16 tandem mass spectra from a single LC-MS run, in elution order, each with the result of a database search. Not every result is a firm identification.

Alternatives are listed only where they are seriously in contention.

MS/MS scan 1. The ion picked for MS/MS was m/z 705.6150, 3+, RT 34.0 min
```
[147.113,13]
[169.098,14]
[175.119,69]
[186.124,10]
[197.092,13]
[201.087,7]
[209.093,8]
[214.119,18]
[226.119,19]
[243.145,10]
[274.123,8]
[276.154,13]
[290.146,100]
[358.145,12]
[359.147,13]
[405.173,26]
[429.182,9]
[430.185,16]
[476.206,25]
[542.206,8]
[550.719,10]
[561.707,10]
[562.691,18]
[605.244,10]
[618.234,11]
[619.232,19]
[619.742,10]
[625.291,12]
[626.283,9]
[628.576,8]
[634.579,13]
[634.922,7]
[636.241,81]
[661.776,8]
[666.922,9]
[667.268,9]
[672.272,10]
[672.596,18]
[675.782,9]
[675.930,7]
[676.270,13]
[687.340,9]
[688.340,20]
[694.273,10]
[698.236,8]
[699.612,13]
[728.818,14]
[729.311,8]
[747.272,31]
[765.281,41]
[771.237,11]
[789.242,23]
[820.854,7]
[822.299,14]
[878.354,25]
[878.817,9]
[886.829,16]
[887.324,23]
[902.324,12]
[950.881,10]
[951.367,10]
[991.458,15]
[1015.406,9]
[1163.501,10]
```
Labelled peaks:
- y1 +R, 175.12
- y2 +D, 290.15
- y3 +D, 405.17
- y4 +A, 476.21
- y5 +C(cam), 636.24
- y6 +E, 765.28
- y7 +L, 878.35
- y8 +L, 991.46
- y10 +GD, 1163.50
- y14++, 887.32
- y15++ +K, 951.37
- y15+++, 634.58
- y16+++ +N, 672.60
- b2 +VN, 214.12
- b9++, 562.69
- b10++ +L, 619.23
- b11++ +L, 675.78
- y5-H2O, 618.23
- y6-H2O, 747.27
- y14-NH3++, 878.82
- b2-NH3, 197.09
- b11-NH3++, 667.27
- a2, 186.12
- prec-H2O+++, 699.61
- int NK, 243.15
Peptide call: VNKEC(cam)C(cam)HGDLLEC(cam)ADDR plus an aluminium ion in place of three protons (+23.958 Da), site not determined
Confidence in the match: 0.90

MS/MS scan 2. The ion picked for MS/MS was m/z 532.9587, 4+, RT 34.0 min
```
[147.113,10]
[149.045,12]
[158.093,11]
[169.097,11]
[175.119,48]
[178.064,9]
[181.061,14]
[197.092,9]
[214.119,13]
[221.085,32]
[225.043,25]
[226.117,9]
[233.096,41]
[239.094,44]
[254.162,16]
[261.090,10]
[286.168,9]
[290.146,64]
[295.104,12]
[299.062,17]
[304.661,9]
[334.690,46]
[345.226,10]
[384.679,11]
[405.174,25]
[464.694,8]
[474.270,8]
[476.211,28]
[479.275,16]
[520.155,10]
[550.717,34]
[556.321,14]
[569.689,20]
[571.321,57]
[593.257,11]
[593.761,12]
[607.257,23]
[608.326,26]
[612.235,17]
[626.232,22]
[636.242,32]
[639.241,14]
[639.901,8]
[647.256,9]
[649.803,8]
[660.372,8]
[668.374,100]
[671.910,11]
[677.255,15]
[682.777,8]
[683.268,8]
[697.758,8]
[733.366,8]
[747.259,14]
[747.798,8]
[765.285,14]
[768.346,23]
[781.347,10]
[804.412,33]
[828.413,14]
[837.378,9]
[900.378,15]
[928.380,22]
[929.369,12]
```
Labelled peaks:
- y1 +R, 175.12
- y2 +D, 290.15
- y3 +D, 405.17
- y4 +A, 476.21
- y5 +C(cam), 636.24
- y6 +E, 765.29
- y15+++, 639.24
- y16+++ +N, 677.26
- b2 +VN, 214.12
- b7, 928.38
- b7++, 464.69
- b9++ +GD(ca), 569.69
- b10++ +L, 626.23
- b11++ +L, 682.78
- y1-NH3, 158.09
- b2-NH3, 197.09
- a7, 900.38
Peptide call: VNKEC(cam)C(cam)HGDLLEC(cam)ADDR with a calcium ion in place of two protons (+37.947 Da); the site is not settled
Confidence in the match: 0.90

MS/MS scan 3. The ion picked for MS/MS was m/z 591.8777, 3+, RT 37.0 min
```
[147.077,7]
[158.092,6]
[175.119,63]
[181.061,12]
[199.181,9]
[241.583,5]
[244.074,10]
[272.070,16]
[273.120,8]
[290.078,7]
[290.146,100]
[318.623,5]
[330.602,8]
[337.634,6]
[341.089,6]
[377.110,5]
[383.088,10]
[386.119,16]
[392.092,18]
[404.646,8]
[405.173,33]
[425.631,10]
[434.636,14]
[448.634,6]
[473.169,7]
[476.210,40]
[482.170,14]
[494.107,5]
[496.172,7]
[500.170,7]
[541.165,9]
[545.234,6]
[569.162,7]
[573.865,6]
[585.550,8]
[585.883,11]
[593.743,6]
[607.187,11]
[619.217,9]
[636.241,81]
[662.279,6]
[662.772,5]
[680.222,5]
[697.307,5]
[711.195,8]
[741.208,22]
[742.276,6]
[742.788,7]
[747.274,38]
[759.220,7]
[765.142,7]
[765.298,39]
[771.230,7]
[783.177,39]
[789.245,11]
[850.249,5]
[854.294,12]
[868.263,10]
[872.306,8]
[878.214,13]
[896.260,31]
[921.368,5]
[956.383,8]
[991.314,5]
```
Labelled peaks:
- y1 +R, 175.12
- y2 +D, 290.15
- y3 +D, 405.17
- y4 +A, 476.21
- y5 +C(cam), 636.24
- y5++, 318.62
- b2 +EC(cam), 290.08
- b6, 783.18
- b6++, 392.09
- b7 +L, 896.26
- b7++, 448.63
- y1-NH3, 158.09
- y2-NH3, 273.12
- y5-NH3, 619.22
- y6-H2O, 747.27
- b2-H2O, 272.07
- b4-H2O, 569.16
- b6-H2O++, 383.09
- b8-H2O++, 496.17
- a7, 868.26
- int C(cam)HGD(al), 494.11
Peptide call: EC(cam)C(cam)HGDLLEC(cam)ADDR with an aluminium ion in place of three protons (+23.958 Da); the site is not settled
Confidence in the match: 0.90

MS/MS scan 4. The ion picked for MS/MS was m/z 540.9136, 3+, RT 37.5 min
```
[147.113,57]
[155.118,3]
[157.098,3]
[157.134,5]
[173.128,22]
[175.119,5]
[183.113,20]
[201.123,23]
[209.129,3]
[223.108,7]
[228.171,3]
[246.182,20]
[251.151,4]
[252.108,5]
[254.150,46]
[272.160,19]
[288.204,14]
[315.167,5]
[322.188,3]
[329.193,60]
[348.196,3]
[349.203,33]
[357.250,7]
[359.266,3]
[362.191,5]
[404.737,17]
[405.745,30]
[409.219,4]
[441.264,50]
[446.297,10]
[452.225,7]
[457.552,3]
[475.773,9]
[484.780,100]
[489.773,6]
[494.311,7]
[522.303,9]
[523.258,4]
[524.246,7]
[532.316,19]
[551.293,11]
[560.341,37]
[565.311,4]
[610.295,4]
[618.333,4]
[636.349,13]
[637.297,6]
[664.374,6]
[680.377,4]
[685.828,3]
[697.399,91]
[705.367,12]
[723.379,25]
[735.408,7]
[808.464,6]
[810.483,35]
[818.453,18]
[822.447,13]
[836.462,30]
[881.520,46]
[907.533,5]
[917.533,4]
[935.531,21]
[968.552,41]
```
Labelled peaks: no assignments
Peptide call: no confident match

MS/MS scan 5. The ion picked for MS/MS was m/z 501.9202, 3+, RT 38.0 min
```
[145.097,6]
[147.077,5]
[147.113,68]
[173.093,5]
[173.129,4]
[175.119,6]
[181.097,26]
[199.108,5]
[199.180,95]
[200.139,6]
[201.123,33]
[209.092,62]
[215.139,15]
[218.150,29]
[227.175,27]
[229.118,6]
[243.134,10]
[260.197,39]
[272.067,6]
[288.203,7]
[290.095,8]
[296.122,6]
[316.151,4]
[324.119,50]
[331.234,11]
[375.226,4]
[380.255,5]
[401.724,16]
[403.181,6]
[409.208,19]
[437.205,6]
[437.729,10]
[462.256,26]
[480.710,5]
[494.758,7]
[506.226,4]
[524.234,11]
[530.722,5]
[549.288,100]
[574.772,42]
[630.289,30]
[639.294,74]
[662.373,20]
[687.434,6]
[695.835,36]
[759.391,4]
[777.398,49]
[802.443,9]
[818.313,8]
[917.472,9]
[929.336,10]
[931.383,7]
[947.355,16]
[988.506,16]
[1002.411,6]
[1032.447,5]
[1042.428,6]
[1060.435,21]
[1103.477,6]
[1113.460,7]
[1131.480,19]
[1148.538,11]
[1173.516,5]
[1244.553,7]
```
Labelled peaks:
- y1 +K, 147.11
- y2 +A, 218.15
- y3 +L, 331.23
- y7, 802.44
- y7++, 401.72
- y8 +D, 917.47
- y9 +A, 988.51
- y9++, 494.76
- y10 +C(cam), 1148.54
- y10++, 574.77
- y11++ +E, 639.29
- y12++ +L, 695.84
- b2 +LL, 227.18
- b10, 1173.52
- y2-H2O, 200.14
- y2-NH3, 201.12
- y11-H2O++, 630.29
- a2, 199.18
- int LE-CO, 215.14
- int LE, 243.13
Peptide call: LLEC(cam)ADDRAELAK
Confidence in the match: 0.99

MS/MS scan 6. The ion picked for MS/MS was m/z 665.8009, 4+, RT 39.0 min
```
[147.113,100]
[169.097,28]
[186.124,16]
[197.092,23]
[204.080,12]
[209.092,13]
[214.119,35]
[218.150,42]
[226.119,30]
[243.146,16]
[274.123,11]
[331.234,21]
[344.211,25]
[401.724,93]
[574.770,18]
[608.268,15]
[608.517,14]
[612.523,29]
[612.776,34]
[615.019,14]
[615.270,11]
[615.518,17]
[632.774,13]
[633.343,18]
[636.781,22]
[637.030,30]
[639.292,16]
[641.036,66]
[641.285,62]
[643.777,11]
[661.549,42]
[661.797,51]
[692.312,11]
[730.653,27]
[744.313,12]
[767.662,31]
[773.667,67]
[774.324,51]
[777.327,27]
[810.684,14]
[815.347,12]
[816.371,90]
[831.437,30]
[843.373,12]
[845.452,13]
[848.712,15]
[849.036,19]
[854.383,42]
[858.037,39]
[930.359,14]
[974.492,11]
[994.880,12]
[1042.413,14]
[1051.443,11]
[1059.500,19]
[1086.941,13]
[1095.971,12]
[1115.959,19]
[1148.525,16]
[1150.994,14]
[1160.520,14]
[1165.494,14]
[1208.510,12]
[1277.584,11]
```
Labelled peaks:
- y1 +K, 147.11
- y2 +A, 218.15
- y3 +L, 331.23
- y6++ +RAE, 344.21
- y7++ +D, 401.72
- y10 +C(cam)AD, 1148.53
- y10++, 574.77
- y11 +E, 1277.58
- y11++, 639.29
- y18+++, 730.65
- y19+++ +E, 773.67
- y20+++ +K, 816.37
- y20++++, 612.52
- y21+++ +N, 854.38
- y21++++, 641.04
- b2 +VN, 214.12
- b8, 1042.41
- b11++ +DLL, 692.31
- b19++, 1165.49
- b19+++, 777.33
- y19-H2O++, 1150.99
- b2-NH3, 197.09
- a2, 186.12
- prec-NH3++++, 661.55
- int NK, 243.15
- y20++++ isotope, 612.78
- y21++++ isotope, 641.29
- prec-NH3++++ isotope, 661.80
Peptide call: VNKEC(cam)C(cam)H(cam)GDLLEC(cam)ADDRAELAK
Confidence in the match: 0.45
Other candidates: VNK(cam)EC(cam)C(cam)HGDLLEC(cam)ADDRAELAK, probability 0.15; VNKE(cam)C(cam)C(cam)HGDLLEC(cam)ADDRAELAK, probability 0.05

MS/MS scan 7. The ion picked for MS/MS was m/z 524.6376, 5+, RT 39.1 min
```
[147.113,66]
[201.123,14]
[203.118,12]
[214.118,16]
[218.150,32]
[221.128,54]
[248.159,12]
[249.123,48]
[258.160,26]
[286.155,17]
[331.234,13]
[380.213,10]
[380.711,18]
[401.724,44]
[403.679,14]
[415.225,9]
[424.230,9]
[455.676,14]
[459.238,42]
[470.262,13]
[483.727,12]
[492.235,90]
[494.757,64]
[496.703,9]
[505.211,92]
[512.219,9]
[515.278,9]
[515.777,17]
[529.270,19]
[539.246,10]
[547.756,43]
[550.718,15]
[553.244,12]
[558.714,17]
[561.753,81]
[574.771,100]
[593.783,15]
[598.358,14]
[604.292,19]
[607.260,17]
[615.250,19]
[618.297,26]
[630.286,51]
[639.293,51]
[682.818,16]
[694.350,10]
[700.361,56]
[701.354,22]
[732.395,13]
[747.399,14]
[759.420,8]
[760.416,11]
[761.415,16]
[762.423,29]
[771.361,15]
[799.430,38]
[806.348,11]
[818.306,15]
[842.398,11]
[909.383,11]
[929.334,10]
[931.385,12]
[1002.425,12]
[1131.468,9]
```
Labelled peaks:
- y1 +K, 147.11
- y2 +A, 218.15
- y3 +L, 331.23
- y7++, 401.72
- y8++ +D, 459.24
- y9++ +A, 494.76
- y10++ +C(cam), 574.77
- y11++ +E, 639.29
- b2 +VN, 214.12
- b9++, 558.71
- b10++ +L, 615.25
- y2-NH3, 201.12
- y11-H2O++, 630.29
Peptide call: VNKEC(cam)C(cam)H(ox)GDLLEC(cam)ADDRAELAK
Confidence in the match: 0.65

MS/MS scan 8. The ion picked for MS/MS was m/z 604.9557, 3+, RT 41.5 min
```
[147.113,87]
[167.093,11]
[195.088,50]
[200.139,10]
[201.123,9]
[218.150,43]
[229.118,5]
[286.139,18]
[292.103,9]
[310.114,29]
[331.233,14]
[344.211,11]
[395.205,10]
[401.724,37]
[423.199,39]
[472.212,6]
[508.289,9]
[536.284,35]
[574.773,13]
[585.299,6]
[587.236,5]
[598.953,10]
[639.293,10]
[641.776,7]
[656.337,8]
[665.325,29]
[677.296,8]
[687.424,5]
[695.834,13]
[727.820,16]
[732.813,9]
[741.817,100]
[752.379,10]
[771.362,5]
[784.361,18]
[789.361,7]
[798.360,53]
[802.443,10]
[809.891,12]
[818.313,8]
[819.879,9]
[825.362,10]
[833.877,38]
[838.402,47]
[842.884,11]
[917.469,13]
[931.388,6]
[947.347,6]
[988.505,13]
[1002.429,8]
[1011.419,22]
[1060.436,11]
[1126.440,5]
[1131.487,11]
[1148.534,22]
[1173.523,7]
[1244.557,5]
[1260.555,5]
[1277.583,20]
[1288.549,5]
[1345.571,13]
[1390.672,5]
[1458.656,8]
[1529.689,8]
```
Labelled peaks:
- y1 +K, 147.11
- y2 +A, 218.15
- y3 +L, 331.23
- y6++ +RAE, 344.21
- y7 +D, 802.44
- y7++, 401.72
- y8 +D, 917.47
- y9 +A, 988.51
- y10 +C(cam), 1148.53
- y10++, 574.77
- y11 +E, 1277.58
- y11++, 639.29
- y12 +L, 1390.67
- y12++, 695.83
- y13++ +L, 752.38
- y14++ +D, 809.89
- y15++ +G, 838.40
- b2 +HG, 195.09
- b3 +D, 310.11
- b4 +L, 423.20
- b5 +L, 536.28
- b6 +E, 665.33
- b7 +C(cam), 825.36
- b9 +AD, 1011.42
- b10 +D, 1126.44
- b11++ +R, 641.78
- b12++ +A, 677.30
- b13++ +E, 741.82
- b14++ +L, 798.36
- b15++ +A, 833.88
- y2-H2O, 200.14
- y2-NH3, 201.12
- y11-NH3, 1260.56
- b3-H2O, 292.10
- b13-H2O++, 732.81
- b14-H2O++, 789.36
- a2, 167.09
- a4, 395.21
- a5, 508.29
- prec-H2O+++, 598.95
- int DL, 229.12
- int GDL, 286.14
- int DRAE, 472.21
Peptide call: HGDLLEC(cam)ADDRAELAK
Confidence in the match: 0.99

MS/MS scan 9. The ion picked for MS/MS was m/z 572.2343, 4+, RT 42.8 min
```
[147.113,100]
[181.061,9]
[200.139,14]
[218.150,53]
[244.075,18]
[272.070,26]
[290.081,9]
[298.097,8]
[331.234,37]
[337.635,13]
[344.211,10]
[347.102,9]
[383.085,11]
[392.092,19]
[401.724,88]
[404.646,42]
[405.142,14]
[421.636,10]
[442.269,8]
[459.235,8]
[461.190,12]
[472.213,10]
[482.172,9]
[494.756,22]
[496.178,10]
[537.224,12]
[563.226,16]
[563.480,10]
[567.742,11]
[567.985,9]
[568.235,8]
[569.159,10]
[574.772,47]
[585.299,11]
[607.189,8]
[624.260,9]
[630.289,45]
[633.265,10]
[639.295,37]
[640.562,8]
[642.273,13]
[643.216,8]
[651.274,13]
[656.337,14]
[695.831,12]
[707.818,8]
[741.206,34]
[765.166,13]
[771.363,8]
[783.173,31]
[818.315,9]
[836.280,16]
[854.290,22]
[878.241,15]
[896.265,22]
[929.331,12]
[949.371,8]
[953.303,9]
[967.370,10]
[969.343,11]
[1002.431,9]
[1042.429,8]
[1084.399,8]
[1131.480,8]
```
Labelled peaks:
- y1 +K, 147.11
- y2 +A, 218.15
- y3 +L, 331.23
- y6++ +RAE, 344.21
- y7++ +D, 401.72
- y8++ +D, 459.24
- y9++ +A, 494.76
- y10++ +C(cam), 574.77
- y11++ +E, 639.30
- y12++ +L, 695.83
- b2 +EC(cam), 290.08
- b6, 783.17
- b6++, 392.09
- b7 +L, 896.27
- y2-H2O, 200.14
- y4-H2O, 442.27
- y11-H2O++, 630.29
- b2-H2O, 272.07
- b4-H2O, 569.16
- b6-H2O, 765.17
- b6-H2O++, 383.09
- b7-H2O, 878.24
- b16-H2O++, 969.34
- int C(cam)H, 298.10
- int C(cam)AD, 347.10
- int DRAE, 472.21
Peptide call: EC(cam)C(cam)HGDLLEC(cam)ADDRAELAK with an aluminium ion in place of three protons (+23.958 Da); the site is not settled
Confidence in the match: 0.90

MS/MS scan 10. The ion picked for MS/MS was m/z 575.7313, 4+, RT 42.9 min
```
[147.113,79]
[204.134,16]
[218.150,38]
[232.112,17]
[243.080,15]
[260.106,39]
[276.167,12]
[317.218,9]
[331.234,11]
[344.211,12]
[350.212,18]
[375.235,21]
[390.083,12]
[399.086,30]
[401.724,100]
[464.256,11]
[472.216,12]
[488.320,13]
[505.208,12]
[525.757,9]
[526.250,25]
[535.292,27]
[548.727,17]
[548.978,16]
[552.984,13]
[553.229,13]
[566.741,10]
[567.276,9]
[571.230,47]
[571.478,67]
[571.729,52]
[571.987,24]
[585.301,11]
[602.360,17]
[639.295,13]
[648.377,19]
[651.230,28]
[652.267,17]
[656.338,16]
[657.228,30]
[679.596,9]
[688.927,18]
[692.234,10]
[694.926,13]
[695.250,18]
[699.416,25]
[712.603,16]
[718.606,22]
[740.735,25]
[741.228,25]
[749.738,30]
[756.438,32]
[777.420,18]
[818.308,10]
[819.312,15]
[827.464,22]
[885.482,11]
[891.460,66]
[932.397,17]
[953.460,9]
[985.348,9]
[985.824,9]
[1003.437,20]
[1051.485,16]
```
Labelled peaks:
- y1 +K, 147.11
- y2 +A, 218.15
- y3 +L, 331.23
- y6++ +RAE, 344.21
- y7++ +D, 401.72
- y11++, 639.30
- b6++, 399.09
- b12++, 749.74
- b16++, 985.35
- b16+++, 657.23
- b17+++ +L, 694.93
- b18+++ +A, 718.61
- b6-H2O++, 390.08
- b12-H2O++, 740.74
- prec-H2O++++, 571.23
- prec-NH3++++, 571.48
- int DRAE, 472.22
- prec-NH3++++ isotope, 571.73
Peptide call: EC(cam)C(cam)HGDLLEC(cam)ADDRAELAK with a calcium ion in place of two protons (+37.947 Da); the site is not settled
Confidence in the match: 0.40

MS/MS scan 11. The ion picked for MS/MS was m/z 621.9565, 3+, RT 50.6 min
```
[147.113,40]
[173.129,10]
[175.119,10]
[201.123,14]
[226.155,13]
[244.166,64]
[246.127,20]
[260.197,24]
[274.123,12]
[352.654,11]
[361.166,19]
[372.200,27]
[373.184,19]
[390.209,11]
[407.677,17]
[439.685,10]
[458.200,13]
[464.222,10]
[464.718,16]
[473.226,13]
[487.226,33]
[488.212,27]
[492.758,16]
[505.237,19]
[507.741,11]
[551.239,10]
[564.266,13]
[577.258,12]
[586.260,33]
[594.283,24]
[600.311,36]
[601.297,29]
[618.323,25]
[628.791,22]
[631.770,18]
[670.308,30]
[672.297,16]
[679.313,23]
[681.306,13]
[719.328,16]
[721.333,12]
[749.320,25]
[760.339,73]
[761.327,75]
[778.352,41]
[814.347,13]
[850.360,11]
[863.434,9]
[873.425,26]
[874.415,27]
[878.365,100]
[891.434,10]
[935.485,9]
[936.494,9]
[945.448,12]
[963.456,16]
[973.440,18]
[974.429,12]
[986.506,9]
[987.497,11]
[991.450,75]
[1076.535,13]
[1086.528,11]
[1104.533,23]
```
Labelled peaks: no assignments
Peptide call: no reliable match

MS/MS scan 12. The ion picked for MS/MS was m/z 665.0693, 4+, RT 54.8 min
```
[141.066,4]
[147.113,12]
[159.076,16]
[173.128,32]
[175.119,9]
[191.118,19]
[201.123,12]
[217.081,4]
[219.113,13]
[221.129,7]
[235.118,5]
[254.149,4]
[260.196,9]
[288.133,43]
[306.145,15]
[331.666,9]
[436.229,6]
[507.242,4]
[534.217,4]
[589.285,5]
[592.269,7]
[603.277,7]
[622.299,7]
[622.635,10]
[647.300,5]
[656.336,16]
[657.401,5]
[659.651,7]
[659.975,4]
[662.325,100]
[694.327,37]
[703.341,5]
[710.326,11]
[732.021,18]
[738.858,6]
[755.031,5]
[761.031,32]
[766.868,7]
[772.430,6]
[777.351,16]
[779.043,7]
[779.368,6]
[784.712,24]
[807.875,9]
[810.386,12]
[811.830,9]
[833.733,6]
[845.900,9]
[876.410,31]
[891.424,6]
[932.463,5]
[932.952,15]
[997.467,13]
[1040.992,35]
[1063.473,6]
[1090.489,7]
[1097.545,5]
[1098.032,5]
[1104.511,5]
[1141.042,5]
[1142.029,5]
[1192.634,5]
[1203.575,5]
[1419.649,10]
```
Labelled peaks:
- y1 +R, 175.12
- y3 +NF, 436.23
- y5 +PE, 662.33
- y5++, 331.67
- y6 +D, 777.35
- y8++ +HV, 507.24
- y12++, 779.37
- y14++ +LH(cam), 932.95
- y14+++, 622.30
- y15++ +E, 997.47
- y16++ +S, 1040.99
- y16+++, 694.33
- y17+++ +L, 732.02
- y18++ +S, 1141.04
- y18+++, 761.03
- y19+++ +A, 784.71
- y20+++ +F, 833.73
- b2 +GT, 159.08
- b3 +F, 306.15
- b15++, 891.42
- b2-H2O, 141.07
- b3-H2O, 288.13
- int SL-CO, 173.13
- int FA-CO, 191.12
- int SL, 201.12
- int SE, 217.08
- int FA, 219.11
- y14+++ isotope, 622.64
Peptide call: GTFASLSELH(cam)C(cam)DRLHVDPENFR
Confidence in the match: 0.50
Other candidates: GTFASLSELHC(cam)DRLH(cam)VDPENFR, probability 0.15; GTFASLSELHC(cam)D(cam)RLHVDPENFR, probability 0.05

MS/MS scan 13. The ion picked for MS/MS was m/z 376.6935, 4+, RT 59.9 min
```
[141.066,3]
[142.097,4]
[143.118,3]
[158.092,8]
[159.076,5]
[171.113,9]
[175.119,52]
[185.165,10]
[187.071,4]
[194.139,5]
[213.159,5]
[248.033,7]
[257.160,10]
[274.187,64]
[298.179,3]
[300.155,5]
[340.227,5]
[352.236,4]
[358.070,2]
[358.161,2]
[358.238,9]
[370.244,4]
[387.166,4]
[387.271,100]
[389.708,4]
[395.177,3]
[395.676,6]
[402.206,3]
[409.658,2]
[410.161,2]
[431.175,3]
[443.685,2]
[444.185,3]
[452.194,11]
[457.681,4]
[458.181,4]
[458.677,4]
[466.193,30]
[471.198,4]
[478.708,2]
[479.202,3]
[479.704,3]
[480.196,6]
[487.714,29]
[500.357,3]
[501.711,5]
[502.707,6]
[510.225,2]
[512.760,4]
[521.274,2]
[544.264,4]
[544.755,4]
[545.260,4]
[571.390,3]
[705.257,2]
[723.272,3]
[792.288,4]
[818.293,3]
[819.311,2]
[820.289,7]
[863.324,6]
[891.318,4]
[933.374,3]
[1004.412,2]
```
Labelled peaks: no assignments
Peptide call: not identified

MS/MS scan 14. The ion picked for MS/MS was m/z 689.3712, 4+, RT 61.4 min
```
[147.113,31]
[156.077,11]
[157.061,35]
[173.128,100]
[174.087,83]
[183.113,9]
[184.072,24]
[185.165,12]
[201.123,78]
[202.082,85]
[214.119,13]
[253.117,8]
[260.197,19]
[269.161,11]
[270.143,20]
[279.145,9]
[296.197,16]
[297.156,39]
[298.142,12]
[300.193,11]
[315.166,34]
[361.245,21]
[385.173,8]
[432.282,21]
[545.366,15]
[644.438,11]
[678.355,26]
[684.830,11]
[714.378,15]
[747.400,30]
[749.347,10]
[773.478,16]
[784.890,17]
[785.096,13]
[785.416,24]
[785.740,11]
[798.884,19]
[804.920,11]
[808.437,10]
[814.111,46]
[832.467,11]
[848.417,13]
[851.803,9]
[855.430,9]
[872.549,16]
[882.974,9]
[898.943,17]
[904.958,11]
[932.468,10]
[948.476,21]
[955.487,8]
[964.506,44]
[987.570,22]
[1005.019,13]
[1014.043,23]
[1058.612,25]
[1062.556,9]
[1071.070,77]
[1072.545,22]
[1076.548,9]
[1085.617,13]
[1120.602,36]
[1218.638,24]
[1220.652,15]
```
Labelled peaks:
- y1 +K, 147.11
- y2 +L, 260.20
- y3 +T, 361.25
- y4 +A, 432.28
- y5 +I, 545.37
- y6 +V, 644.44
- y7 +E, 773.48
- y8 +V, 872.55
- y9 +D, 987.57
- y10 +A, 1058.61
- y11 +C(cam), 1218.64
- y12++ +H, 678.36
- y15++ +PGV, 804.92
- y16++ +R, 882.97
- y17++ +Y, 964.51
- y18++ +V, 1014.04
- y19++ +N, 1071.07
- y19+++, 714.38
- y20++ +V, 1120.60
- y20+++, 747.40
- y21+++ +L, 785.10
- y22++ +S, 1220.65
- y22+++, 814.11
- y23+++ +I, 851.80
- b2 +NS, 202.08
- b3 +I, 315.17
- y19-NH3++, 1062.56
- b2-H2O, 184.07
- b3-H2O, 297.16
- b3-NH3, 298.14
- b4-NH3, 385.17
- a2, 174.09
- int SI-CO, 173.13
- int SI-H2O, 183.11
- int SI, 201.12
- int VN, 214.12
- int SLV, 300.19
Peptide call: NSISLVNVYRPGVHC(cam)ADVEVIATLK
Confidence in the match: 0.99

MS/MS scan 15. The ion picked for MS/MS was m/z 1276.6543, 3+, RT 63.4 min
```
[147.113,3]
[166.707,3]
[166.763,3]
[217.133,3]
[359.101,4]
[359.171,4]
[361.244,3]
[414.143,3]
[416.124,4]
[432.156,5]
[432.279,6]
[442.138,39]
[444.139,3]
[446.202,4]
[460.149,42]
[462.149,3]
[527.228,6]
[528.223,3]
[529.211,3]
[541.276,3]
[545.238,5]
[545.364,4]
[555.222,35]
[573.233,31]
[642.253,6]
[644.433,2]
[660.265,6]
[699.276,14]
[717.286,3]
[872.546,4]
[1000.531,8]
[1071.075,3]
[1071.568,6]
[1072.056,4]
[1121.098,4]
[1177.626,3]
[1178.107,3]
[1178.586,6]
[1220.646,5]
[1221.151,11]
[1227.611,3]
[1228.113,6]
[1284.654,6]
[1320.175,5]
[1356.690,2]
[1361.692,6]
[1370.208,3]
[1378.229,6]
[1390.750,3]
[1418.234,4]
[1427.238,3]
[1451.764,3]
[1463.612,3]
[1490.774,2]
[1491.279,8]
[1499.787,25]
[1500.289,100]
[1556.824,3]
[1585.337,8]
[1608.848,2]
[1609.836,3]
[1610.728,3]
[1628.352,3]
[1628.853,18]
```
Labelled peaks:
- y1 +K, 147.11
- y3 +TL, 361.24
- y4 +A, 432.28
- y5 +I, 545.36
- y6 +V, 644.43
- y8 +VE, 872.55
- y15, 1608.85
- y22++, 1220.65
- y27++, 1499.79
- y30++ +SGI, 1628.35
- b3 +C(pyrocam)TN, 359.10
- b4 +T, 460.15
- b5 +I, 573.23
- b6 +S, 660.27
- b7 +G, 717.29
- y27-H2O++, 1490.77
- y27-NH3++, 1491.28
- b4-H2O, 442.14
- b5-H2O, 555.22
- b6-H2O, 642.25
- b7-H2O, 699.28
- b22-H2O++, 1178.59
- b23-H2O++, 1228.11
- a4, 432.16
- a5, 545.24
- int PFN, 359.17
- int PFNS, 446.20
- y22++ isotope, 1221.15
Peptide call: C(pyrocam)TNTISGIPFNSISLVNVYRPGVHC(cam)ADVEVIATLK
Confidence in the match: 0.40

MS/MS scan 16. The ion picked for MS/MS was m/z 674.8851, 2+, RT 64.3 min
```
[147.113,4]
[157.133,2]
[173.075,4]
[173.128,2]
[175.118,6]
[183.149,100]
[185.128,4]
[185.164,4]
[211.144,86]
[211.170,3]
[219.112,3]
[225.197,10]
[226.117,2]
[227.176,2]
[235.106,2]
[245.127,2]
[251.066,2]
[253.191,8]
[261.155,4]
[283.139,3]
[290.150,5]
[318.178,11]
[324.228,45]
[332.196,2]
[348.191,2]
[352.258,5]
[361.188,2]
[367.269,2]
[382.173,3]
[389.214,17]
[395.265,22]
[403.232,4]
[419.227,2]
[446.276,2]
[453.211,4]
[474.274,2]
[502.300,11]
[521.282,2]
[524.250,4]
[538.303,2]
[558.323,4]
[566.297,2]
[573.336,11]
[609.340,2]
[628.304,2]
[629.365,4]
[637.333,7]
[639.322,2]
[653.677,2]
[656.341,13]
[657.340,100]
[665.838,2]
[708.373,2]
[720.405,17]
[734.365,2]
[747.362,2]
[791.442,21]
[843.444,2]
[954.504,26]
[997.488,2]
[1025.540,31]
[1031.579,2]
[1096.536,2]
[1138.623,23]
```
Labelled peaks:
- y1 +K, 147.11
- y2 +N, 261.16
- y3 +G, 318.18
- y4 +A, 389.21
- y5 +L, 502.30
- y6 +A, 573.34
- y7 +F, 720.41
- y8 +A, 791.44
- y9 +Y, 954.50
- y10 +A, 1025.54
- y11 +L, 1138.62
- b2 +(+26)-AL, 211.14
- b3 +L, 324.23
- b4 +A, 395.27
- b5 +Y, 558.32
- b6 +A, 629.37
- a2, 183.15
- a4, 367.27
- int LA-CO, 157.13
- int LA, 185.13
- int AF, 219.11
- int LL, 227.18
- int AY, 235.11
- int AFA, 290.15
- int FAL, 332.20
- int LAY, 348.19
- int YAF, 382.17
- int AFAL, 403.23
- int LAYA, 419.23
- int AYAF, 453.21
Peptide call: (+26)-ALLAYAFALAGNK
Confidence in the match: 0.90

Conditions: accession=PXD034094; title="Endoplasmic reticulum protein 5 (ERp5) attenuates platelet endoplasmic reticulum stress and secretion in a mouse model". The biological source of the sample is Mus musculus. Sample details: genotype: wild type; material: platelet releasate; treatment: thrombin 0.5 U/ml; time: 5 min; sex: male. Digestion protease: trypsin. Run on Q Exactive HF, fragmented with HCD.